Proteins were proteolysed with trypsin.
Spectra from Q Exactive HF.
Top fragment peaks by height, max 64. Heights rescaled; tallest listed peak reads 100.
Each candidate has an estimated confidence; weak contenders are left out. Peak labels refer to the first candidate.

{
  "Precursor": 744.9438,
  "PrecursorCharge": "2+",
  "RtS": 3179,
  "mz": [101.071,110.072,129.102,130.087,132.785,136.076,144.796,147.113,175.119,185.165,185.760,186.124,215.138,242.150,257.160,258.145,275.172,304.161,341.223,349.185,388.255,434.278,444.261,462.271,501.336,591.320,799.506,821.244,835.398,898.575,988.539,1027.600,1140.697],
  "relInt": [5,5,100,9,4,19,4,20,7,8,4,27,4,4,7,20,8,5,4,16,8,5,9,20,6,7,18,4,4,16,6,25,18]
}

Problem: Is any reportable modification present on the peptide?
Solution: The answer is no.

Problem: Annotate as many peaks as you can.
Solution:
  147.11 y1+ +K
  275.17 y2+ +Q
  388.26 y3+ +L
  501.34 y4+ +L
  799.51 y7+ +ANL
  898.58 y8+ +V
  1027.60 y9+ +E
  1140.70 y10+ +L
  349.19 b3+ +YGK
  462.27 b4+ +L
  591.32 b5+ +E
  988.54 b9+
  129.10 y1-H2O+
  130.09 y1-NH3+
  257.16 y2-H2O+
  258.15 y2-NH3+
  444.26 b4-H2O+
  434.28 a4+
  186.12 internal GK
  242.15 internal LQ
  101.07 immonium Q
  136.08 immonium Y

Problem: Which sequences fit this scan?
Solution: YGKLEVANLLLQK, probability 99%

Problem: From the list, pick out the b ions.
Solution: b3, b4, b5 and b9.